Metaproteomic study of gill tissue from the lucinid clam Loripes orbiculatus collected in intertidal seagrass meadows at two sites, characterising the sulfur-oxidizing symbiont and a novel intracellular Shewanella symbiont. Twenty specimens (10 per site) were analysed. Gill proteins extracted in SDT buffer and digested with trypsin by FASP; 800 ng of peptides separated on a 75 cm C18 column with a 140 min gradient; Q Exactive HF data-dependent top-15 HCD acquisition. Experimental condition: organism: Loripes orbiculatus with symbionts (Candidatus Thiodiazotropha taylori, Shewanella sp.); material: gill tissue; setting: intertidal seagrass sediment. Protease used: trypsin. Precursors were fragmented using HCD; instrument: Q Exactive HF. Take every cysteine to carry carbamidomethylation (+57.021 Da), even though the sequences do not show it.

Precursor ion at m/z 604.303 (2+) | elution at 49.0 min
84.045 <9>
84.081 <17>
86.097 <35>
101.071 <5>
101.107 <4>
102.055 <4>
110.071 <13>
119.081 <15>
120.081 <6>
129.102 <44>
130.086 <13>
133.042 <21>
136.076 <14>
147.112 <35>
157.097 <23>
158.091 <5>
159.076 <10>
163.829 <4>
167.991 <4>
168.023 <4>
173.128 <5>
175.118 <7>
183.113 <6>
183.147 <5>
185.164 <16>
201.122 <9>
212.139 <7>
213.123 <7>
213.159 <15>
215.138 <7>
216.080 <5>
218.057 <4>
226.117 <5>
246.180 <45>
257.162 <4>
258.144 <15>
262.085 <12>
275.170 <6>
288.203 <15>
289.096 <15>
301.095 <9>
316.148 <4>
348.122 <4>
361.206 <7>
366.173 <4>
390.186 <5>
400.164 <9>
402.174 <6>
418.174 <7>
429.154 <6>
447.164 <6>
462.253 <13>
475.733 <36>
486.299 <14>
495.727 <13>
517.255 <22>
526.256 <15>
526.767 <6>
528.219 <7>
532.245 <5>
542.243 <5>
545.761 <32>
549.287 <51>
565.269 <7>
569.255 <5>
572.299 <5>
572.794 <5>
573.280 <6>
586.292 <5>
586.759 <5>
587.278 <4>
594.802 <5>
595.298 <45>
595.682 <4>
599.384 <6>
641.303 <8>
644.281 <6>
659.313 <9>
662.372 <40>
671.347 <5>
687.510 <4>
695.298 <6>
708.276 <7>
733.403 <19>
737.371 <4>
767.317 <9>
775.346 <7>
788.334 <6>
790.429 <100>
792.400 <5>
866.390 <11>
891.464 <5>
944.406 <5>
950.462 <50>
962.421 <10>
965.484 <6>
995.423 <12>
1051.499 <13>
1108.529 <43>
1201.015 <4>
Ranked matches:
  VGTCGAISTDVK (prob. 0.99)
Elemental formula: C49H86N14O19S
Explained intensity: 67%
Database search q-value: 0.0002
Stretches of unproven order: none
Fragment assignments: 84.081 imm K-17, 86.097 imm L/I, 101.107 imm K, 129.102 a2, 130.086 y1-17, 133.042 imm C(cam), 147.112 y1, 157.097 b2, 159.076 internal GT, 173.128 internal IS-28, 183.113 internal IS-18, 201.122 internal IS, 218.057 internal CG, 246.180 y2, 258.144 b3, 262.085 internal TC, 289.096 internal CGA, 316.148 internal TDV, 361.206 y3, 400.164 b4-18, 418.174 b4, 462.253 y4, 475.733 y9(2+), 517.255 y10-18(2+), 526.256 y10(2+), 528.219 b6-18, 545.761 y11-18(2+), 549.287 y5, 595.298 precursor-18(2+), 641.303 b7-18, 659.313 b7, 662.372 y6, 733.403 y7, 790.429 y8, 944.406 b10-18, 950.462 y9, 962.421 b10, 1051.499 y10, 1108.529 y11